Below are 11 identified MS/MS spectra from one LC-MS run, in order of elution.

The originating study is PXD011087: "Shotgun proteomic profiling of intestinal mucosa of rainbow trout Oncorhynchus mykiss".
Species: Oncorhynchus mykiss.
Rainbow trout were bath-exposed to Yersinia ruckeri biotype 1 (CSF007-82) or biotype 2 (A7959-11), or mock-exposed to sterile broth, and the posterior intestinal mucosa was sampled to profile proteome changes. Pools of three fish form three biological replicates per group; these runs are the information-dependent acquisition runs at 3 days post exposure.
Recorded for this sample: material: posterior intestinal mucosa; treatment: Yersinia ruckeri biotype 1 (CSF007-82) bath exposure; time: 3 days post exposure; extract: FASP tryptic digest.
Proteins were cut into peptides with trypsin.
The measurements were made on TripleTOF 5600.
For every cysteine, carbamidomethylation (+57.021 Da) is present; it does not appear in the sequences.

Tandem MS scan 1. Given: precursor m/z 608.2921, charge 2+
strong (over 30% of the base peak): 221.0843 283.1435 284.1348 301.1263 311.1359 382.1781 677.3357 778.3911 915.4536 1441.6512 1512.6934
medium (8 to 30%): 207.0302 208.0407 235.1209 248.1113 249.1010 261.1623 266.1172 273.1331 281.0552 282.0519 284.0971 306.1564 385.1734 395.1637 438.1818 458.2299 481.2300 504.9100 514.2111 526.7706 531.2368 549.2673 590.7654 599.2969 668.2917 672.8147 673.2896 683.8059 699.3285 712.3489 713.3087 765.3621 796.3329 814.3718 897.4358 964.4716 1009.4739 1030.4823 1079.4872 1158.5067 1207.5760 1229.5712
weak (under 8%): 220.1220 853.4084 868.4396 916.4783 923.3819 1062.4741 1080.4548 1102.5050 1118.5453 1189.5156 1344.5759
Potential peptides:
1. YHHTSEISGGK | 90%
Intensity explained: 25% | Order not fixed by the main ion series: Y1-H2, S5-K11
Peak assignments: {"915.45": "y9", "301.13": "b2", "778.39": "y8", "677.34": "y7", "273.13": "a2", "458.23": "y9 2+", "438.18": "b3", "599.30": "p-H2O 2+", "897.44": "y9-H2O"}

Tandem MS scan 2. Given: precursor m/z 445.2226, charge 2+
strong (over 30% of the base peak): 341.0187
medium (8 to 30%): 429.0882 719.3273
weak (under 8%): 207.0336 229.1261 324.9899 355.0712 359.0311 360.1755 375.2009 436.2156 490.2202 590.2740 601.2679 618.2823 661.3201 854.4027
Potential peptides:
1. GLTQDEAR | 99%
Intensity explained: 16% | Order not fixed by the main ion series: G1-L2, E6-R8
Peak assignments: {"719.33": "y6", "436.22": "p-H2O 2+", "618.28": "y5", "490.22": "y4", "229.13": "y2-NH3", "360.18": "y6 2+", "601.27": "y5-NH3", "375.20": "y3"}

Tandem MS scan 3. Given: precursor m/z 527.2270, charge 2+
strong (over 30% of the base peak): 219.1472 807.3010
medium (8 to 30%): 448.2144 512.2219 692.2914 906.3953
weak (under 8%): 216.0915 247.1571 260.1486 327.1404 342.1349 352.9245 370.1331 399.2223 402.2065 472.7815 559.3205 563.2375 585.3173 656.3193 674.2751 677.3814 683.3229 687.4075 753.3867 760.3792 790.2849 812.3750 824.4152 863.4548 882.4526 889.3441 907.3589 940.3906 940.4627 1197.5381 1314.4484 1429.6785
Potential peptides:
1. FVDEDGSER | 99%
Intensity explained: 59% | Order not fixed by the main ion series: G6-R9
Peak assignments: {"807.30": "y7", "219.15": "a2", "692.29": "y6", "448.21": "y4", "906.40": "y8", "563.24": "y5", "790.28": "y7-NH3", "674.28": "y6-H2O", "889.34": "y8-NH3"}

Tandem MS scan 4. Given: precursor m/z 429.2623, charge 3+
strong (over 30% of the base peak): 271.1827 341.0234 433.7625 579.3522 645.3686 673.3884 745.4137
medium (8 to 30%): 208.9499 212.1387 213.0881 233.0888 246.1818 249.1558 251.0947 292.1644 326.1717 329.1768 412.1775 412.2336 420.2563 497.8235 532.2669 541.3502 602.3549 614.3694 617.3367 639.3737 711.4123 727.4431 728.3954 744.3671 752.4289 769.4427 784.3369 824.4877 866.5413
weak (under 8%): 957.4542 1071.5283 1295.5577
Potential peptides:
1. KYKPLDLRPR | 90%
Intensity explained: 40% | Order not fixed by the main ion series: P4-D6, L7-R10
Peak assignments: {"271.18": "y4 2+", "745.41": "b6", "579.35": "y9 2+", "433.76": "y7 2+", "541.35": "y4", "420.26": "b3", "292.16": "b2", "326.17": "internal PLD", "728.40": "b6-NH3", "752.43": "y6-NH3"}

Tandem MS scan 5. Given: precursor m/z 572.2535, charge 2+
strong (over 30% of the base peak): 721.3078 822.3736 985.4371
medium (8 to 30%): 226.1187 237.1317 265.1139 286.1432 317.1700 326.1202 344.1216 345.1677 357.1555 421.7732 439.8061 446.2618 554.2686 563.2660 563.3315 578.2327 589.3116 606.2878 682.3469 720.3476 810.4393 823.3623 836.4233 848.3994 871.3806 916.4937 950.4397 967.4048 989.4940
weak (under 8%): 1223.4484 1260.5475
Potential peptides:
1. GTYTDCALDK | 99%
Intensity explained: 37% | Taxon: Oncorhynchus mykiss | Order not fixed by the main ion series: G1-T2, A7-K10
Peak assignments: {"822.37": "y7", "985.44": "y8", "721.31": "y6", "606.29": "y5", "446.26": "y4", "967.40": "y8-H2O"}

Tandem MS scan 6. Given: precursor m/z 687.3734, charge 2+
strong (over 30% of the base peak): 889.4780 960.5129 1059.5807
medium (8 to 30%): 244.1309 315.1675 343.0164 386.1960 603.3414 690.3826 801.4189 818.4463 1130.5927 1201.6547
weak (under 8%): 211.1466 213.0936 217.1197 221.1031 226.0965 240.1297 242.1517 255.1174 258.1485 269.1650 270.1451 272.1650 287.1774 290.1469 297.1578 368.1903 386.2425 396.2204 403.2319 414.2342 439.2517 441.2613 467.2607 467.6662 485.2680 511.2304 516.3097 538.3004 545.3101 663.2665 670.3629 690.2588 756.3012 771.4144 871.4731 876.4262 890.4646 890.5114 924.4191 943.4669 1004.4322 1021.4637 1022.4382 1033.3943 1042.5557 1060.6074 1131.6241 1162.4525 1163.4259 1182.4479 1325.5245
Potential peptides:
1. TAAAVAAQSSILDR | 99%
Intensity explained: 71% | Order not fixed by the main ion series: T1-A2, D13-R14
Peak assignments: {"960.51": "y9", "889.48": "y8", "1059.58": "y10", "818.45": "y7", "244.13": "b3", "315.17": "b4", "690.38": "y6", "1201.65": "y12", "801.42": "y7-NH3", "603.34": "y5", "297.16": "b4-H2O", "396.22": "b5-H2O", "414.23": "b5", "538.30": "b7-H2O", "242.15": "internal AAV", "290.15": "y2", "403.23": "y3", "871.47": "y8-H2O", "386.24": "a5", "485.27": "b6", "1042.56": "y10-NH3", "467.26": "b6-H2O", "771.41": "b9", "516.31": "y4"}

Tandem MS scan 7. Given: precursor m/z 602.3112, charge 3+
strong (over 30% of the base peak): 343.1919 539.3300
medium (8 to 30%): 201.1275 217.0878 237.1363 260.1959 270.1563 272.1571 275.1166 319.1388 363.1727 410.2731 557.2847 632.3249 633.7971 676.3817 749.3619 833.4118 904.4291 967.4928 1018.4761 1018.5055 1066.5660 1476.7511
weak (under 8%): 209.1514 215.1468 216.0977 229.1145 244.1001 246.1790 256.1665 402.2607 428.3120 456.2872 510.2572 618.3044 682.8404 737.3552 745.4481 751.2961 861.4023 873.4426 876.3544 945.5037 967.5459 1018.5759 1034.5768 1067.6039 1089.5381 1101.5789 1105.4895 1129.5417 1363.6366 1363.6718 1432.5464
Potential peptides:
1. NTLICHVSGFHPAPVR | 90%
Intensity explained: 31% | Taxon: Oncorhynchus mykiss | Order not fixed by the main ion series: N1-T2, I4-H6, S8-F10, A13-R16
Peak assignments: {"539.33": "y5", "967.49": "y9", "1066.57": "y10", "676.38": "y6", "1476.75": "y13", "633.80": "b11 2+", "1363.67": "b12", "216.10": "b2", "1129.54": "b10"}

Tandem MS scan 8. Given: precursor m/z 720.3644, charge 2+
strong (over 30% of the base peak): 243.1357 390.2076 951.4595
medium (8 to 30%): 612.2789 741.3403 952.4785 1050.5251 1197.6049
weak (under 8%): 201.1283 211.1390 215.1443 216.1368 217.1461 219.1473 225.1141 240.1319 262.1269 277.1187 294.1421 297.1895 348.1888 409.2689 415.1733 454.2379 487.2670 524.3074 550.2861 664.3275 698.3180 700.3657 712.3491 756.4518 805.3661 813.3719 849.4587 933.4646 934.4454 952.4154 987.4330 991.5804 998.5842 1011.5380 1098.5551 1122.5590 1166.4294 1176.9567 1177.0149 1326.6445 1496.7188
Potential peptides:
1. IEFVPLEGYNMK | 90%
Intensity explained: 55% | Taxon: Oncorhynchus mykiss | Order not fixed by the main ion series: P5-E7, G8-K12
Peak assignments: {"951.46": "y8", "243.14": "b2", "390.21": "b3", "1197.60": "y10", "612.28": "y5", "1050.53": "y9", "277.12": "internal EF", "934.45": "y8-NH3", "933.46": "y8-H2O", "1326.64": "y11"}

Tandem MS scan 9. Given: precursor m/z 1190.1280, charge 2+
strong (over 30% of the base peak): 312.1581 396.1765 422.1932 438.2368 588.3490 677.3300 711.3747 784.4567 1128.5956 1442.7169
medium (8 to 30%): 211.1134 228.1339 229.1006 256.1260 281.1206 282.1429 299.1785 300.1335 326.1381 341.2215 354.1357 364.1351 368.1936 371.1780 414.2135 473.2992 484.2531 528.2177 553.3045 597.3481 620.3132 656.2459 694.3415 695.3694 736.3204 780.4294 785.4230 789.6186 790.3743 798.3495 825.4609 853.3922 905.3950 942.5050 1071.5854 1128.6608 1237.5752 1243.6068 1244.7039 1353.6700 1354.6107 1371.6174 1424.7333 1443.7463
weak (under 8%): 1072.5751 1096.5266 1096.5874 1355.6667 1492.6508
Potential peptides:
1. LGGNAALNILAQDGEGTPVDVQVK | 90%
Intensity explained: 39% | Taxon: Oncorhynchus mykiss | Order not fixed by the main ion series: L1-G3, N4-A6, L7-N8, A11-Q12, E15-T17, P18-D20, V21-K24
Peak assignments: {"1442.72": "y14", "784.46": "y7", "312.16": "internal PVD", "1128.60": "y11", "677.33": "y13-H2O 2+", "711.37": "b8", "228.13": "b3", "484.25": "b6", "694.34": "b8-NH3", "341.22": "internal LNI", "473.30": "y4", "1071.59": "y10", "1353.67": "y13-H2O", "1243.61": "y12"}

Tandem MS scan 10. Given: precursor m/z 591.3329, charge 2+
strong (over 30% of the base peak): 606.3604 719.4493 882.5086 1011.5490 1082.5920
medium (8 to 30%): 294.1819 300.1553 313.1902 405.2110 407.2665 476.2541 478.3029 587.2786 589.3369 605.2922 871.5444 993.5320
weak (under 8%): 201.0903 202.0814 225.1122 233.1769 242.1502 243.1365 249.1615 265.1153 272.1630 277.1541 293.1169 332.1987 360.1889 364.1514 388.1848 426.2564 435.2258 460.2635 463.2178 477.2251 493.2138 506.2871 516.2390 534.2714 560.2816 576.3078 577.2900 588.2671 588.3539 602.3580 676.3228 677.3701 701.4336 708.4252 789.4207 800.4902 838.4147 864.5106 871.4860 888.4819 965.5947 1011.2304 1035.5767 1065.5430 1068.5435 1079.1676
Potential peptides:
1. VAEYIQALFK | 99%
Intensity explained: 78% | Order not fixed by the main ion series: F9-K10
Peak assignments: {"1011.55": "y8", "882.51": "y7", "719.45": "y6", "1082.59": "y9", "606.36": "y5", "300.16": "b3", "294.18": "y2", "478.30": "y4", "313.19": "internal IQA", "589.34": "y5-NH3", "476.25": "internal YIQA", "407.27": "y3", "993.53": "y8-H2O", "405.21": "internal YIQ", "364.15": "internal AEY", "576.31": "b5", "272.16": "a3", "435.23": "a4", "277.15": "y2-NH3", "463.22": "b4", "332.20": "internal ALF", "506.29": "y8 2+", "242.15": "internal IQ", "888.48": "b8"}

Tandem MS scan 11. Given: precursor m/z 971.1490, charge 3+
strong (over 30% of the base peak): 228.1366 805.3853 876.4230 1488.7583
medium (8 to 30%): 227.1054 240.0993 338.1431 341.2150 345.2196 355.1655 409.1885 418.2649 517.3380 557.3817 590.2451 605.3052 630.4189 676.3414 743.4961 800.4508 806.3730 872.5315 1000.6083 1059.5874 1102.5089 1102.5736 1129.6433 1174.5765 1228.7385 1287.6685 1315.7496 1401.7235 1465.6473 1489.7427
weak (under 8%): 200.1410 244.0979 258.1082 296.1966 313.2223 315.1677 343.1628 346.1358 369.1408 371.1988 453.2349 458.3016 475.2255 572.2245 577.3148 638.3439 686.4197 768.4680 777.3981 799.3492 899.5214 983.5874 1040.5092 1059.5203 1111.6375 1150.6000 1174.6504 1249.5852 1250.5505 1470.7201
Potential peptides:
1. [Gln->pyro-Glu]-QTAAIHAEAPEFTDMSVEQEILVTGIK | 99%
Intensity explained: 49% | Order not fixed by the main ion series: Q1-A4, I5-H6, P10-E11, T13-D14, T24-K27
Peak assignments: {"876.42": "b9", "805.39": "b8", "1102.51": "b11", "418.26": "y4", "605.31": "b6", "1465.65": "b14", "1129.64": "y10", "630.42": "y6", "676.34": "b7", "590.25": "internal PEFTD", "1000.61": "y9", "1228.74": "y11", "743.50": "y7", "240.10": "internal EQ-H2O", "517.34": "y5", "1315.75": "y12", "355.17": "b4", "872.53": "y8", "338.14": "internal HAE", "983.59": "y9-NH3", "1111.64": "y10-H2O", "1249.59": "b12", "258.11": "internal EQ"}